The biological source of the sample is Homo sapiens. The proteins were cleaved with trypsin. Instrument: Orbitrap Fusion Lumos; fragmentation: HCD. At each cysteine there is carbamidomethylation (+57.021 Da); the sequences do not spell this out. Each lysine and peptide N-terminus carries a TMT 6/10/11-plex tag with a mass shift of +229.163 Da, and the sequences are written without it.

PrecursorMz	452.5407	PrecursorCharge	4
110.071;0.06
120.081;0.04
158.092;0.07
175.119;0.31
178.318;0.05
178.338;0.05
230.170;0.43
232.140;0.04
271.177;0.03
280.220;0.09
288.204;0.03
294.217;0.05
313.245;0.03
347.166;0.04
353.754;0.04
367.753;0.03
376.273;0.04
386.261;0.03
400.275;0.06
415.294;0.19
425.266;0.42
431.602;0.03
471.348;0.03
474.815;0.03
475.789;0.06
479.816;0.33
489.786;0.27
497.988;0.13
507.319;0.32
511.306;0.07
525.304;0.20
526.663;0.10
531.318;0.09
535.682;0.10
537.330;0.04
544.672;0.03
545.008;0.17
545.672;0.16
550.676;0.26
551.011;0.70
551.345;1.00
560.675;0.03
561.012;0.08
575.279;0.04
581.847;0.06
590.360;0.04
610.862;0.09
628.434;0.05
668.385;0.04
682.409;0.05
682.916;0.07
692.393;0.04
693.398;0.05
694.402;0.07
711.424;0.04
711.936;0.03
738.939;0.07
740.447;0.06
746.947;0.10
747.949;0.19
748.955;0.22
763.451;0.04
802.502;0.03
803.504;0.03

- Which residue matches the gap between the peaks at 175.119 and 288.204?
  A difference of 113.085 is observed; it matches leucine or isoleucine (L/I), residue mass 113.084.

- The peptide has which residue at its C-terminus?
  Arginine (R).

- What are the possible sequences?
  KFDEALKLR (confidence 99%)

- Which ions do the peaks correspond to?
  175.119 y1
288.204 y2
415.294 y5^2
479.816 y6^2
537.330 y7^2
610.862 y8^2
294.217 b1^2
367.753 b2^2
425.266 b3^2
489.786 b4^2
525.304 b5^2
581.847 b6^2
507.319 b7^3
158.092 y1-NH3
271.177 y2-NH3
628.434 y3-NH3
120.081 imm F
230.170 cleaved tag